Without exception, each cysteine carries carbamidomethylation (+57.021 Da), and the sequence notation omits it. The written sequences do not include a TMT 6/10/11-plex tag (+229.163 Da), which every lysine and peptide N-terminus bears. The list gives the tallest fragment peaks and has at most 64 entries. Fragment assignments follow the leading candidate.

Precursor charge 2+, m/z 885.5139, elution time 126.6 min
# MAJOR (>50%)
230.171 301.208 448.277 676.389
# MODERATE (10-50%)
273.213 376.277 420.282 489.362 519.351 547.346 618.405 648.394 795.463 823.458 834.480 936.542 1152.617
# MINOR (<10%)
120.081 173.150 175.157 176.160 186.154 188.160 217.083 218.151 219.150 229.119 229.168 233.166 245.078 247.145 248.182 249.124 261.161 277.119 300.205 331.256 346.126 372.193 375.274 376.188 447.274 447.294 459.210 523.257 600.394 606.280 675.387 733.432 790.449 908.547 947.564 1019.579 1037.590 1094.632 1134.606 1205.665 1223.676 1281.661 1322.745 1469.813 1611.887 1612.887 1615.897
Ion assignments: y1 +K (376.277) | y2 +I (489.362) | y3 +E (618.405) | y4 +D (733.432) | y5 +T (834.480) | y6 +L (947.564) | y7 +F (1094.632) | y8 +E (1223.676) | y9 +V (1322.745) | y10 +F (1469.813) | b1 +A (301.208) | b2 +F (448.277) | b3 +V (547.346) | b4 +E (676.389) | b5 +F (823.458) | b6 +L (936.542) | b7 +T (1037.590) | b8 +D (1152.617) | b9 +E (1281.661) | y3-H2O (600.394) | y8-H2O (1205.665) | b7-H2O (1019.579) | b8-H2O (1134.606) | a1 (273.213) | a2 (420.282) | a3 (519.351) | a4 (648.394) | a5 (795.463) | a6 (908.547) | TD internal (217.083) | FV-CO internal (219.150) | VE internal (229.119) | FL-CO internal (233.166) | DE internal (245.078) | FV internal (247.145) | EF-CO internal (249.124) | FL internal (261.161) | EF internal (277.119) | TDE internal (346.126) | FVE internal (376.188) | LTDE internal (459.210) | FVEF internal (523.257) | imm(F) (120.081) | tag ion (230.171)
Leading candidate: AFVEFLTDEIK [very high, 99%]
PTMs: only the fixed ones | Chemical formula: C78[13C]8H134N14[15N]2O23 | Calculated mass: 1769.0017 Da | Mass error: +6.5 ppm | Share of listed intensity explained: 93% | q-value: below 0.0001 | Species: Mus musculus | Stretches of unproven order: none

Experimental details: Sampled organism(s): Mus musculus. Experimental condition: material: spinal cord, Triton X-100 insoluble fraction; extract: 0.5% Triton X-100 insoluble fraction. Digestion of the proteins employed trypsin. Mass spectrometer used: Orbitrap Fusion Lumos.